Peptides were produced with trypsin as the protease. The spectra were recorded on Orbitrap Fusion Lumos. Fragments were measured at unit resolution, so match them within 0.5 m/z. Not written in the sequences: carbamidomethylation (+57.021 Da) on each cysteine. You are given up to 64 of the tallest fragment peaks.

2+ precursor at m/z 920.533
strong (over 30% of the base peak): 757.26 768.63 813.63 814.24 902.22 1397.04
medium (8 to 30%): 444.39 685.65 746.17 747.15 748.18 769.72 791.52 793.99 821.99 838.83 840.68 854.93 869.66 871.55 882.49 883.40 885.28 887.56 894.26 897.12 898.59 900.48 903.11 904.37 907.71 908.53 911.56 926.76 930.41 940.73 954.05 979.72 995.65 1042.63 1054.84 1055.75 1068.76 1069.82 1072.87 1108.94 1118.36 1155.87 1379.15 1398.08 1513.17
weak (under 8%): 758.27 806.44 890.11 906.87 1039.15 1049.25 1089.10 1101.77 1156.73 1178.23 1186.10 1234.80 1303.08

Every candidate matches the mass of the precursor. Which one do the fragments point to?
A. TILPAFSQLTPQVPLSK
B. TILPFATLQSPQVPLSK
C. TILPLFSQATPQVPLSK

Candidate C.

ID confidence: 0.99
Peaks accounted for: 757.26 -> y14 2+; 813.63 -> y15 2+; 768.63 -> y7; 1397.04 -> b13; 444.39 -> y4; 1398.08 -> b13 isotope; 1155.87 -> y11; 869.66 -> y8; 940.73 -> y9; 769.72 -> y7 isotope; 1068.76 -> y10; 1072.87 -> b10; 1069.82 -> y10 isotope; 911.56 -> prec-H2O 2+; 1055.75 -> b10-NH3; 685.65 -> b6; 1156.73 -> y11 isotope